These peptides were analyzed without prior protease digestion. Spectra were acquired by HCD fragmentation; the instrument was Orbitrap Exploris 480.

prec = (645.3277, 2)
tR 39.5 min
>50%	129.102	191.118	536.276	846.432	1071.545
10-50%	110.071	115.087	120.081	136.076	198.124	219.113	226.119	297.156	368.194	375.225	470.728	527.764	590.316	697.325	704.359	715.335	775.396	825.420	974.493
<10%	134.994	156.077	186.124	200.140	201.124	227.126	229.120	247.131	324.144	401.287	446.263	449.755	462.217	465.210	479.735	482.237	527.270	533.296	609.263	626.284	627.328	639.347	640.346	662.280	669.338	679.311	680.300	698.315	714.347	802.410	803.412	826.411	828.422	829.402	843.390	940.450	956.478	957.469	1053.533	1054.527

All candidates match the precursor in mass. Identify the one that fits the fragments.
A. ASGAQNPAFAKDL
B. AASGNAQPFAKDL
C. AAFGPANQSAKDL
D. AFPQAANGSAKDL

The answer is D. Matched ions (b and y): 5 for A, 4 for B, 6 for C and 12 for D.

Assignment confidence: firm, 99%
Assigned peaks:
- 120.08: F immonium
- 191.12: a2
- 198.12: int(PQ-28)
- 200.14: int(AK)
- 219.11: b2
- 226.12: int(PQ)
- 229.12: y2-18
- 247.13: y2
- 297.16: int(PQA)
- 368.19: int(PQAA)
- 375.23: y3
- 446.26: y4
- 482.24: int(PQAAN)
- 527.27: y11-18^2
- 527.76: y11-17^2
- 533.30: y5
- 536.28: y11^2
- 590.32: y6
- 704.36: y7
- 775.40: y8
- 828.42: y9-18
- 829.40: y9-17
- 846.43: y9
- 956.48: y10-18
- 957.47: y10-17
- 974.49: y10
- 1053.53: y11-18
- 1054.53: y11-17
- 1071.55: y11